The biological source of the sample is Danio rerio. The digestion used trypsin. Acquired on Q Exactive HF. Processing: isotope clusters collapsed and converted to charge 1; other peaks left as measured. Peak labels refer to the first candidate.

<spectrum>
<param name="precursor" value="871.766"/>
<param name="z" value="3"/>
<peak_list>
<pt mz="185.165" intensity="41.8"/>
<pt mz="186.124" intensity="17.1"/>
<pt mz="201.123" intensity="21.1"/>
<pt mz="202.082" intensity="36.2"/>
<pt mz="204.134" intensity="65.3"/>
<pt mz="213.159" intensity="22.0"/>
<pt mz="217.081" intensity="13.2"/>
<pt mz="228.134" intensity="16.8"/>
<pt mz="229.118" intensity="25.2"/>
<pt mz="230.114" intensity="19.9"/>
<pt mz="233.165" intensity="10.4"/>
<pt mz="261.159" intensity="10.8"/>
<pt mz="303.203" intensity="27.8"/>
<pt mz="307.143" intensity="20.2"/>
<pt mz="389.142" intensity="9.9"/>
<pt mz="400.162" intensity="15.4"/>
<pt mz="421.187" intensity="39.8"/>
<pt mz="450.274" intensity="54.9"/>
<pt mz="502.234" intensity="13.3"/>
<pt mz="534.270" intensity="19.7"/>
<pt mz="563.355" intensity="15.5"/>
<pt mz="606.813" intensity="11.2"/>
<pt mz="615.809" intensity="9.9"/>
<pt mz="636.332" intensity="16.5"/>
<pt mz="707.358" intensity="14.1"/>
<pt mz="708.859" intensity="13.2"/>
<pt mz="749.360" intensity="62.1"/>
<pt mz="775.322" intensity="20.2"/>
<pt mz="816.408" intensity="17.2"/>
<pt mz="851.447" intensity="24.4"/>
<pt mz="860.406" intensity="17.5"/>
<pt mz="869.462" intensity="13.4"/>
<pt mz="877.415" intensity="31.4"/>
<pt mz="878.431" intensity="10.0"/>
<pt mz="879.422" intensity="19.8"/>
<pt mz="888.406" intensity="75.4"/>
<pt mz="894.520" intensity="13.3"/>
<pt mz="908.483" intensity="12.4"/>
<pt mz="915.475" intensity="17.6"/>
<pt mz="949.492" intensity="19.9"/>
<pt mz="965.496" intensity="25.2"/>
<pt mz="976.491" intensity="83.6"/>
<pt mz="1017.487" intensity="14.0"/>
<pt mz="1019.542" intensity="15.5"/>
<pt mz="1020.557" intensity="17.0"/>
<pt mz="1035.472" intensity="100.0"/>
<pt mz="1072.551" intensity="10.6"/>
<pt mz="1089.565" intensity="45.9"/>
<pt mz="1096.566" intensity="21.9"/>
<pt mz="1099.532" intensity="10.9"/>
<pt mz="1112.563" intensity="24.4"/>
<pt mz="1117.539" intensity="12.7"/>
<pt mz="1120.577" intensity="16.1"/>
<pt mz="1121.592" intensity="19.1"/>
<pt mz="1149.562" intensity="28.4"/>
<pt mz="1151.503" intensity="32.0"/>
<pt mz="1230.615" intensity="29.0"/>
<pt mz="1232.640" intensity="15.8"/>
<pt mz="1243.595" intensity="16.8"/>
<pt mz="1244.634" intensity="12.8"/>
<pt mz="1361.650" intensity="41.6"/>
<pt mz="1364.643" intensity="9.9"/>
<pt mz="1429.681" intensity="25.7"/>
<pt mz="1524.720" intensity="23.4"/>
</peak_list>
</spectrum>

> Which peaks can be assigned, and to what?
- y_2 +C[Carbamidomethyl]K, 307.143
- y_3 +N, 421.187
- y_4 +I, 534.270
- y_6 +SQ, 749.360
- y_7 +Q, 877.415
- y_8 +V, 976.491
- y_9 +I, 1089.565
- b_7, 816.408
- b_8 +V, 915.475
- b_10 +DS, 1117.539
- b_11 +L, 1230.615
- b_11^2+, 615.809
- b_12 +M, 1361.650
- b_13 +Y, 1524.720
- y_7-NH3, 860.406
- y_9-NH3, 1072.551
- b_10-H2O, 1099.532
- b_11-H2O^2+, 606.813

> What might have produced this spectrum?
LREC[Carbamidomethyl]SGLVDSLMYIVQSQINC[Carbamidomethyl]K (99%)

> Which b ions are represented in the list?
b7, b8, b10, b11, b12 and b13.